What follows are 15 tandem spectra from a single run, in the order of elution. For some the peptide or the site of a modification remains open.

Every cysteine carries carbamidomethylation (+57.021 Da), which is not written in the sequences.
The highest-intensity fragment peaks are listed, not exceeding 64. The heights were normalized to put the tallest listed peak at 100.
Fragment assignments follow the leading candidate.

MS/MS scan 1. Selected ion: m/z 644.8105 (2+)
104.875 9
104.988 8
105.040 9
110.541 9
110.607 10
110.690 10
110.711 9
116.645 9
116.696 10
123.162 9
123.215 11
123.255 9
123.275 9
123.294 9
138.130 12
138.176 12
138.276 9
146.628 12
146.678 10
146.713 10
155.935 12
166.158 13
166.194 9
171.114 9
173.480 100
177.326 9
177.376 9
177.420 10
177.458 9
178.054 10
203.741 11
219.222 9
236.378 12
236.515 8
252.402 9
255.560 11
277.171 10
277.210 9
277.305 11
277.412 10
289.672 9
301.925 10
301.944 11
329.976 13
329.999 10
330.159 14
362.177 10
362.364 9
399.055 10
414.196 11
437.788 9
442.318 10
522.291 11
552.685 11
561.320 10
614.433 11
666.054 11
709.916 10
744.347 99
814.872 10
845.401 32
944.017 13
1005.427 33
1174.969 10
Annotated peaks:
* 744.347 = y7
* 845.401 = y8
* 1005.427 = y9
* 171.114 = b2
* 414.196 = y8-H2O++
Suggested sequence: VALCTPAGSPCR
Est. probability: 90%
Lower-ranked matches: none close

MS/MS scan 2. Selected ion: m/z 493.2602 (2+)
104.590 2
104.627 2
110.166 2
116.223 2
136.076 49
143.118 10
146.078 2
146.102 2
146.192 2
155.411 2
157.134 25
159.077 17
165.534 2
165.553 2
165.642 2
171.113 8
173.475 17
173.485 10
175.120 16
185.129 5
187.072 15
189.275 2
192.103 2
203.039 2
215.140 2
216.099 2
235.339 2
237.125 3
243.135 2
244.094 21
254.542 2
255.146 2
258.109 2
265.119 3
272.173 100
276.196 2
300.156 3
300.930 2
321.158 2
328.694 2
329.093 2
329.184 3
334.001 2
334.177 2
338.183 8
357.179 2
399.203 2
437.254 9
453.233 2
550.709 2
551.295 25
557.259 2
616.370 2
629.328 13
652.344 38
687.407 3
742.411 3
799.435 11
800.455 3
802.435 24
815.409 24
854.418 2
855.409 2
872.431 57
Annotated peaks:
* 175.120 = y1
* 338.183 = y2
* 437.254 = y3
* 551.295 = y4
* 652.344 = y5
* 815.409 = y6
* 872.431 = y7
* 171.113 = b2
* 334.177 = b3
* 321.158 = y2-NH3
* 399.203 = y6-H2O++
* 854.418 = y7-H2O
* 855.409 = y7-NH3
* 143.118 = a2
* 216.099 = internal-TN
* 237.125 = internal-YT-CO
* 265.119 = internal-YT
* 136.076 = imm. Y
Suggested sequence: LGYTNVYR
Est. probability: 99%
Lower-ranked matches: none close
Likely co-fragmented peptide: AIDALQEVK, 2+, precursor 493.78. Ions: b2 185.129, b3 300.156, y5 616.370, y6 687.407, y7 802.435

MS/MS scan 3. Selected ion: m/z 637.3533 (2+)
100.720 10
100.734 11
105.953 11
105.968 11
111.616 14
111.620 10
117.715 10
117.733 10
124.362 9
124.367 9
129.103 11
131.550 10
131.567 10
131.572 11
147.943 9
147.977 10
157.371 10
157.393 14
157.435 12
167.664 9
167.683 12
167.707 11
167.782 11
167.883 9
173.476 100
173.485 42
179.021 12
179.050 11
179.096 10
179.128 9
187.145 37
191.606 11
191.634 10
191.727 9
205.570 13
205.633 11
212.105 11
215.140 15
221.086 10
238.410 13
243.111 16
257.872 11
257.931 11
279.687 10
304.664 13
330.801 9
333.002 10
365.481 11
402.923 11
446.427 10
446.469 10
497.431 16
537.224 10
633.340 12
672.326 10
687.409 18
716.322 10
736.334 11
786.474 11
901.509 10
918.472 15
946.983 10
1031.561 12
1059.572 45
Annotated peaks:
* 687.409 = y6
* 786.474 = y7
* 901.509 = y8
* 1059.572 = y10
* 215.140 = b2
* 129.103 = y1-H2O
* 187.145 = a2
Suggested sequence: LTSADVAEVIQK
Est. probability: 90%
Lower-ranked matches: none close

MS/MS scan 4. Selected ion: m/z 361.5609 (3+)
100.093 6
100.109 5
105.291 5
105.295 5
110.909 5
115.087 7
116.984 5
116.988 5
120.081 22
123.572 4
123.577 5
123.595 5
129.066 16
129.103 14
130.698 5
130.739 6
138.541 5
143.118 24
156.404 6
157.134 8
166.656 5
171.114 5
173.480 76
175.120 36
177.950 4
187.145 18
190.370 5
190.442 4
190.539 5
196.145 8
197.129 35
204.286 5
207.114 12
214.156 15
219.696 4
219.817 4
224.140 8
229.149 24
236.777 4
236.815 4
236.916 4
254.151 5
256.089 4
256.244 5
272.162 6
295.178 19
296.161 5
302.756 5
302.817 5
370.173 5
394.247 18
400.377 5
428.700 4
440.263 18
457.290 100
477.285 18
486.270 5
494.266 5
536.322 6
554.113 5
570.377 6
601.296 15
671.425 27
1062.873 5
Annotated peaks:
* 175.120 = y1
* 457.290 = y4
* 229.149 = y4++
* 570.377 = y5
* 671.425 = y6
* 440.263 = y4-NH3
* 224.140 = b2-H2O
* 295.178 = b3-H2O
* 296.161 = b3-NH3
* 394.247 = b4-H2O
* 214.156 = a2
* 254.151 = internal-AVT-H2O
* 272.162 = internal-AVT
Suggested sequence: QIAVTLPGKR
Est. probability: 90%
Lower-ranked matches: none close

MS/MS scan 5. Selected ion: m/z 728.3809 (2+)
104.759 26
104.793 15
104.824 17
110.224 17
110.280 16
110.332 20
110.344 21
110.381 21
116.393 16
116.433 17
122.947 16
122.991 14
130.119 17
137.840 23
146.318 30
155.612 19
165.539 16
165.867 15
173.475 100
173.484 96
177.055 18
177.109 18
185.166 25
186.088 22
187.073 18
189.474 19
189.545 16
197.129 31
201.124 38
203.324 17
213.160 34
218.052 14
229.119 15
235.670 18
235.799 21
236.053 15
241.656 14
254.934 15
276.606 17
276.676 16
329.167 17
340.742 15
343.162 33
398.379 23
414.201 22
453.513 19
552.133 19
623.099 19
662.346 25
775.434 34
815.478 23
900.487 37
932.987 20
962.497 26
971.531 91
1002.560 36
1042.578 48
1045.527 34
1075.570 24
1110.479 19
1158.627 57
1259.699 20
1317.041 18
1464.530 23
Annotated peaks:
* 900.487 = y8
* 971.531 = y9
* 1042.578 = y10
* 229.119 = b2
* 343.162 = b3
* 414.201 = b4
* 201.124 = a2
Suggested sequence: DLNAAANELAAQVR
Est. probability: 90%
Lower-ranked matches: none close

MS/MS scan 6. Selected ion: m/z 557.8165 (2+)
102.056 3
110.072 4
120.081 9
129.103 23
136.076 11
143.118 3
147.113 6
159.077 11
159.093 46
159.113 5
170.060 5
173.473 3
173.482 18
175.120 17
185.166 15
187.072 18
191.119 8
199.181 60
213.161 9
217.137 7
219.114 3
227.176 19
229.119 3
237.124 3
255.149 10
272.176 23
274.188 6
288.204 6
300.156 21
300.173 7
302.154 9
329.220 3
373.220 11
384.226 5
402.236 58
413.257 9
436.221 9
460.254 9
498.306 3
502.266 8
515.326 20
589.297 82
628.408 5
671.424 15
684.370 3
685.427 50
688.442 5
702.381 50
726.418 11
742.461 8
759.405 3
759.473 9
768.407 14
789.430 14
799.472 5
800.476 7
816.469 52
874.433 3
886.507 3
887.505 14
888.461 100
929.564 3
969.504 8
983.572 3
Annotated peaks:
* 175.120 = y1
* 272.176 = y2
* 373.220 = y3
* 502.266 = y4
* 589.297 = y5
* 702.381 = y6
* 888.461 = y7
* 227.176 = b2
* 413.257 = b3
* 255.149 = y2-NH3
* 684.370 = y6-H2O
* 436.221 = y7-NH3++
* 199.181 = a2
* 300.173 = internal-IW
* 102.056 = imm. E
* 159.093 = imm. W
Suggested sequence: LIWLSETPR
Est. probability: 99%
Lower-ranked matches: none close

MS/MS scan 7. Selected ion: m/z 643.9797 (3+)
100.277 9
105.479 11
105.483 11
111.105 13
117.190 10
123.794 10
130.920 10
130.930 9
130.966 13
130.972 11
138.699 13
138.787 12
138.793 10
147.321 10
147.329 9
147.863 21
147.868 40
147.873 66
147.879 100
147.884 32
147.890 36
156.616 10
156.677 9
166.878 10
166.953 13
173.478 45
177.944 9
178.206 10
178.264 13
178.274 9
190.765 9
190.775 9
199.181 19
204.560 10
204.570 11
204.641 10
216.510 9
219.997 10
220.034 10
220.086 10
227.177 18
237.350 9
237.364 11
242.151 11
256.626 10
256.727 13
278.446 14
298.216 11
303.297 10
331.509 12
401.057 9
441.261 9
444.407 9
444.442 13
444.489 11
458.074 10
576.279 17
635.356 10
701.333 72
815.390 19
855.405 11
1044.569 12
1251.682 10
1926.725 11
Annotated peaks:
* 576.279 = y6
* 701.333 = y15++
* 227.177 = b2
* 298.216 = b3
* 199.181 = a2
Suggested sequence: LLACAPGASTGFAHGASDAR
Est. probability: 60%
Lower-ranked matches: other (40%)

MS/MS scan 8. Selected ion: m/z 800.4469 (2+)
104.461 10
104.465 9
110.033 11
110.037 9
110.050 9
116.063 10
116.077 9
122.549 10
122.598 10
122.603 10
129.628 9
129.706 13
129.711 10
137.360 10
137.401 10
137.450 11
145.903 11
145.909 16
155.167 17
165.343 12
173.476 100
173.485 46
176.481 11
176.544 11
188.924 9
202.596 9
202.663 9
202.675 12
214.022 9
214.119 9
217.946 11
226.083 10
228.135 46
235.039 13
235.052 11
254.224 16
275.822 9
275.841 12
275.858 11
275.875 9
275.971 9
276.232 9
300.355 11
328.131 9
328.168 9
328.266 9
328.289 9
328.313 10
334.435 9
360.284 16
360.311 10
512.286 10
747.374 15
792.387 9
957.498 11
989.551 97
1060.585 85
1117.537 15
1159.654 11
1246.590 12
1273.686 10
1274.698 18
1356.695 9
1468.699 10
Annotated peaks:
* 989.551 = y8
* 1060.585 = y9
* 1159.654 = y10
* 1273.686 = y11
* 228.135 = b2
Suggested sequence: LNVNVAPLTVEQFR
Est. probability: 90%
Lower-ranked matches: none close

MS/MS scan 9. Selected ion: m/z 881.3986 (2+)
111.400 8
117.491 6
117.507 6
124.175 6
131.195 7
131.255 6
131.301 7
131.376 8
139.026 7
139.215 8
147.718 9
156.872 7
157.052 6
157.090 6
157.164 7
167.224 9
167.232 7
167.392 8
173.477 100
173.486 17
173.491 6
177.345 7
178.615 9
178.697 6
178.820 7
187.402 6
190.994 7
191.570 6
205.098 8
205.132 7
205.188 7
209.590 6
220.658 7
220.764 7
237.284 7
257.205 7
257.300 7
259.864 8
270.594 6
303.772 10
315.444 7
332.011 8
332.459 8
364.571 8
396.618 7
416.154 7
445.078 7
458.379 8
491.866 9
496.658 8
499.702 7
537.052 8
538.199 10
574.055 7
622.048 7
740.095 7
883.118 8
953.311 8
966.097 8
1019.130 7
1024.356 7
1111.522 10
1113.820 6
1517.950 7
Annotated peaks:
* 1111.522 = y9
* 538.199 = b4
Suggested sequence: M[+15.9949]ENFIEEQQFFAGR
Est. probability: 60%
Lower-ranked matches: other (40%)

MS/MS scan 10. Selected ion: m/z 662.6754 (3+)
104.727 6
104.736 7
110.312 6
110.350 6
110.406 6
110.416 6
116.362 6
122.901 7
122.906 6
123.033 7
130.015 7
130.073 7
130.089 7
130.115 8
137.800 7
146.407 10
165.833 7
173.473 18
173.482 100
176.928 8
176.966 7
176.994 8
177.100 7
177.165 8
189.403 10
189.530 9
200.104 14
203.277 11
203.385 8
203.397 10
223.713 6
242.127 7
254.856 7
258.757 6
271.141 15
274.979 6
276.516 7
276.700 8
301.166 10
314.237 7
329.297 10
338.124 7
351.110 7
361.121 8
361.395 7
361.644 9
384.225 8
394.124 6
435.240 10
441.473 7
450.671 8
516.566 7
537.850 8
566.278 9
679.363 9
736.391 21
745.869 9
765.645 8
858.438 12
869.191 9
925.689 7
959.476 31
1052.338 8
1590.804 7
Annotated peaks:
* 959.476 = y9
* 200.104 = b2
* 271.141 = b3
* 384.225 = b4
Suggested sequence: AQAIITDAGSVTGHMASLSR
Est. probability: 90%
Lower-ranked matches: none close

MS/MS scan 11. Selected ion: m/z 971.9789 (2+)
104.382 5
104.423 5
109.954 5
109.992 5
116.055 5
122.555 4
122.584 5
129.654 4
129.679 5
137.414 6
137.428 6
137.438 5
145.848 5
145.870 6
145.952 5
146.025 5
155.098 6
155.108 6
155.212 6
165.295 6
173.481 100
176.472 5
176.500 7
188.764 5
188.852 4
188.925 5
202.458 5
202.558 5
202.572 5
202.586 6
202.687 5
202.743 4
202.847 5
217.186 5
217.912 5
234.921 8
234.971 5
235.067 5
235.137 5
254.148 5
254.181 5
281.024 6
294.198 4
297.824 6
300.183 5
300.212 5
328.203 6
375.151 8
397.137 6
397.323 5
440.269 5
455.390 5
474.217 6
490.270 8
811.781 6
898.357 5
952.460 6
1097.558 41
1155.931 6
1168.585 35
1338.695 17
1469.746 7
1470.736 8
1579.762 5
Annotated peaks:
* 1097.558 = y9
* 1168.585 = y10
* 1338.695 = y12
* 1469.746 = y13
* 375.151 = b4
* 474.217 = b5
Suggested sequence: STGEVMGIAPTFEEAYLK
Est. probability: 90%
Lower-ranked matches: none close

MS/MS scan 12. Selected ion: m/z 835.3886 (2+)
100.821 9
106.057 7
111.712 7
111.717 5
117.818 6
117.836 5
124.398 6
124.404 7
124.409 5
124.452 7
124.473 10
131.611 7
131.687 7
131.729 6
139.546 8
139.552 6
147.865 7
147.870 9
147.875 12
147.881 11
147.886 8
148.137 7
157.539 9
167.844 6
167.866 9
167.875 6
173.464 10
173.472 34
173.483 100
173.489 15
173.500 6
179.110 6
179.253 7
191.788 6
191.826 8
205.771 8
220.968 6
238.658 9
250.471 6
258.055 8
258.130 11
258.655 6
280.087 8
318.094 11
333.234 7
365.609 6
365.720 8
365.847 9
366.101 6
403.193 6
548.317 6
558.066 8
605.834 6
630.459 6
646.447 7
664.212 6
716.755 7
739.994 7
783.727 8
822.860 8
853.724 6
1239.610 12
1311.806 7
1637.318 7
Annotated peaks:
* 548.317 = y4
* 1239.610 = y11
* 318.094 = b3
Suggested sequence: SDDLSGVDFADYLPR
Est. probability: 60%
Lower-ranked matches: other (40%)

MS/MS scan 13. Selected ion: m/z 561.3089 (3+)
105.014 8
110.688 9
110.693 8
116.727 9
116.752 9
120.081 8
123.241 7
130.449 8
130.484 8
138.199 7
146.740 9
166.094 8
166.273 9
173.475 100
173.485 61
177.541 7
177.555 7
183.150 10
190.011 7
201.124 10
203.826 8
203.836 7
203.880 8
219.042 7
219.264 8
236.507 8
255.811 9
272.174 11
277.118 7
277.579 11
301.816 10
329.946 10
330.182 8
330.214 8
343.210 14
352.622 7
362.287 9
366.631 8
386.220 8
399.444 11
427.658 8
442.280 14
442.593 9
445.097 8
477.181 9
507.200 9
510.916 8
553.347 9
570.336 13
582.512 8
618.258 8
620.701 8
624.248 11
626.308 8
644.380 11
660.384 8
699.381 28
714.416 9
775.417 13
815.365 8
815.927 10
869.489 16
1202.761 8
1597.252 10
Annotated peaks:
* 272.174 = y2
* 343.210 = y3
* 442.280 = y4
* 570.336 = y5
* 699.381 = y6
* 869.489 = y8
Suggested sequence: ADTLALVEGLEQVAPR
Est. probability: 90%
Lower-ranked matches: none close

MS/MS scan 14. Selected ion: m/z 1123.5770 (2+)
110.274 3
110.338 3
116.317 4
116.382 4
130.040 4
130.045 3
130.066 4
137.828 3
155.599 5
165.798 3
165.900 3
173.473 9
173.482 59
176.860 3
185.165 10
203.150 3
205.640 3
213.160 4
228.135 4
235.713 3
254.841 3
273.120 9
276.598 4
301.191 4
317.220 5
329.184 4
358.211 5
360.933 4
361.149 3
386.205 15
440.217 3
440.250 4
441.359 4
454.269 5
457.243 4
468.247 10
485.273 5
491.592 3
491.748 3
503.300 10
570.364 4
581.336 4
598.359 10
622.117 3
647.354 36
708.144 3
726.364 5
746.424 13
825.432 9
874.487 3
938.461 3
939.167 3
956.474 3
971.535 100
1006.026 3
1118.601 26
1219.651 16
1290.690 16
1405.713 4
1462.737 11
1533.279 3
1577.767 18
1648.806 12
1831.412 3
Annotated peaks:
* 317.220 = y3
* 503.300 = y4
* 647.354 = y6
* 746.424 = y7
* 874.487 = y9
* 971.535 = y10
* 1118.601 = y11
* 1219.651 = y12
* 1290.690 = y13
* 1405.713 = y14
* 1462.737 = y15
* 1577.767 = y16
* 1648.806 = y17
* 938.461 = y19++
* 213.160 = b2
* 485.273 = b5
* 598.359 = b6
* 956.474 = b10
* 468.247 = b5-NH3
* 581.336 = b6-NH3
* 185.165 = a2
* 570.364 = a6
* 228.135 = internal-NL
* 273.120 = internal-GTN
* 329.184 = internal-TNL
* 386.205 = internal-IGTN
Suggested sequence: VIGTNLADGDATFPGAVGSWAVK
Est. probability: 99%
Lower-ranked matches: none close

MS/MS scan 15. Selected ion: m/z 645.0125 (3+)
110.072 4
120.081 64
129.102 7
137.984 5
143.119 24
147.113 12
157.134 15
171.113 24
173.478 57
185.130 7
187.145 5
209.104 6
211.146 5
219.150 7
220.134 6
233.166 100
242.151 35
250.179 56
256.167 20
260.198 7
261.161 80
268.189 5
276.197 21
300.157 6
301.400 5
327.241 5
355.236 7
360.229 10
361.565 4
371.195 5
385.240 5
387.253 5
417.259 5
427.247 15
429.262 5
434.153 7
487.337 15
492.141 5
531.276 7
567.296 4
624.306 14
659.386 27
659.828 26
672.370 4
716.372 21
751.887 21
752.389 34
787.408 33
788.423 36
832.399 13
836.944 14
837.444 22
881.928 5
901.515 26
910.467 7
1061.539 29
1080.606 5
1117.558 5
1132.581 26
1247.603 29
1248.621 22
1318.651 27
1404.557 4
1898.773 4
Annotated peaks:
* 147.113 = y1
* 487.337 = y4
* 659.386 = y6
* 788.423 = y7
* 901.515 = y8
* 1061.539 = y9
* 531.276 = y9++
* 1132.581 = y10
* 1247.603 = y11
* 624.306 = y11++
* 1318.651 = y12
* 659.828 = y12++
* 716.372 = y13++
* 751.887 = y14++
* 787.408 = y15++
* 836.944 = y16++
* 910.467 = y17++
* 261.161 = b2
* 360.229 = b3
* 129.102 = y1-H2O
* 233.166 = a2
* 143.119 = internal-VA-CO
* 157.134 = internal-AI-CO
* 171.113 = internal-VA
* 185.130 = internal-AI
* 242.151 = internal-VAA
* 256.167 = internal-AAI
* 300.157 = internal-IAD
* 355.236 = internal-VAAI
* 371.195 = internal-AIAD
* 120.081 = imm. F
* 752.389 = y14++ 13C
* 837.444 = y16++ 13C
Suggested sequence: LFVAAIADACLEGDALRK
Est. probability: 99%
Lower-ranked matches: none close

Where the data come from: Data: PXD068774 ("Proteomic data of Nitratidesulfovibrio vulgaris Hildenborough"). The sample was obtained from Nitratidesulfovibrio vulgaris str. Hildenborough. Experimental condition: strain: Hildenborough DSM 644; material: whole cell pellet; treatment: no sulfamethoxazole; dose: 0 µM; medium: hydrogen, acetate, sulfate; time: day 31, late stationary phase; extract: tryptic digest of crude extract. Proteolysis was carried out with trypsin. Mass spectrometer Orbitrap Fusion, fragmentation HCD.